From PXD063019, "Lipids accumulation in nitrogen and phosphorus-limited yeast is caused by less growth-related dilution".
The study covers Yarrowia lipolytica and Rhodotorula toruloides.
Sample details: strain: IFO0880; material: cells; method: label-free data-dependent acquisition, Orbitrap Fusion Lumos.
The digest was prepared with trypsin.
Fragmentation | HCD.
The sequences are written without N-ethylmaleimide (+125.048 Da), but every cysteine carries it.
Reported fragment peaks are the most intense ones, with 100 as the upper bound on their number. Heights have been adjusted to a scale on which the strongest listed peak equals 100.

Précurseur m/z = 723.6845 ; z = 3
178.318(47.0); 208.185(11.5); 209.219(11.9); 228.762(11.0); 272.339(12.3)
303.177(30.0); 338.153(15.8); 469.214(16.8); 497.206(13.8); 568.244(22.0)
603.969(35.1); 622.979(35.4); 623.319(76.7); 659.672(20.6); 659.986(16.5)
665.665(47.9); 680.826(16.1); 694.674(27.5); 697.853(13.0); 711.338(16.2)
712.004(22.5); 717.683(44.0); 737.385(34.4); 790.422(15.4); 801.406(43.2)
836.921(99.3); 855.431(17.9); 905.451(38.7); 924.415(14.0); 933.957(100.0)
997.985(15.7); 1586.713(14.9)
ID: SSQGHAQIDYARPPSAAEQR, high, 90%
Modified residues: none | Formula: C90H141N31O32 | Precursor error: -1.9 ppm | Explained intensity: 60% | Bonds covered: 11 of 19 | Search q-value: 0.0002 | Precursor neutral mass: 2168.032 Da | Order taken from the database: Y10-R12, P13-E18, Q19-R20
Peak annotations: 303.177 -> y2 | 469.214 -> a5 | 497.206 -> b5 | 568.244 -> b6 | 622.979 -> y17+++ | 623.319 -> y11++ | 665.665 -> y18+++ | 680.826 -> y12++ | 694.674 -> y19+++ | 717.683 -> precursor-H2O+++ | 737.385 -> y13++ | 801.406 -> y14++ | 836.921 -> y15++ | 855.431 -> y8 | 905.451 -> y16++ | 924.415 -> b9